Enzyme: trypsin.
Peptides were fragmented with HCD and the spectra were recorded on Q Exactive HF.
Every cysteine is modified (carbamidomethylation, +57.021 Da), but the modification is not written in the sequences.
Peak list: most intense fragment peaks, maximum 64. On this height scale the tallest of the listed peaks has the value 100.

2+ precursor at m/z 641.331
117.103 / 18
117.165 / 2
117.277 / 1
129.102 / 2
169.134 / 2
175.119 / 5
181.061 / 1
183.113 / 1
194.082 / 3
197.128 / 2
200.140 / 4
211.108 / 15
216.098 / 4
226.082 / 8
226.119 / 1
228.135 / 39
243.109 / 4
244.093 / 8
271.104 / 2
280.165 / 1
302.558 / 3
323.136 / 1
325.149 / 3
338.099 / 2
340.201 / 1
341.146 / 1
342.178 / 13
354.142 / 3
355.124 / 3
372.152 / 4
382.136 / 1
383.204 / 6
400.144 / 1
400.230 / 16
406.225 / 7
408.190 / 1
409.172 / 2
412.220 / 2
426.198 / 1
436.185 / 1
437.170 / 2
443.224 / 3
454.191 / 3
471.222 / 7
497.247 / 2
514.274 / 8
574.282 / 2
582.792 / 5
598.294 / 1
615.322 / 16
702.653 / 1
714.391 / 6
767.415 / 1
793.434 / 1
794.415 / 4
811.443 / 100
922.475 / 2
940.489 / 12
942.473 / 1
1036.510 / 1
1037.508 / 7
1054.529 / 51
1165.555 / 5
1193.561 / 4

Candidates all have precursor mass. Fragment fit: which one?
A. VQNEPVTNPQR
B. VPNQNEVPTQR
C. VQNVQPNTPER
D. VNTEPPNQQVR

Answer: A, VQNEPVTNPQR. Matching the b and y ions to the spectrum gives 12 for A, 2 for B, 5 for C and 1 for D.

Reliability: confident
Annotated peaks:
m/z 169.134: int. PV-CO
m/z 175.119: y1
m/z 197.128: int. PV
m/z 200.140: a2
m/z 211.108: b2-NH3
m/z 216.098: int. TN
m/z 226.082: int. NE-H2O
m/z 226.119: int. PQ
m/z 228.135: b2
m/z 243.109: int. QN
m/z 244.093: int. NE
m/z 323.136: int. NEP-H2O
m/z 325.149: b3-NH3
m/z 341.146: int. NEP
m/z 342.178: b3
m/z 354.142: int. QNE-H2O
m/z 372.152: int. QNE
m/z 383.204: y3-NH3
m/z 400.230: y3
m/z 406.225: y7++
m/z 412.220: int. PVTN
m/z 443.224: a4
m/z 454.191: b4-NH3
m/z 471.222: b4
m/z 497.247: y4-NH3
m/z 514.274: y4
m/z 582.792: y10-H2O++
m/z 598.294: y5-NH3
m/z 615.322: y5
m/z 714.391: y6
m/z 793.434: y7-H2O
m/z 794.415: y7-NH3
m/z 811.443: y7
m/z 922.475: y8-H2O
m/z 940.489: y8
m/z 1036.510: y9-H2O
m/z 1037.508: y9-NH3
m/z 1054.529: y9
m/z 1165.555: y10-NH3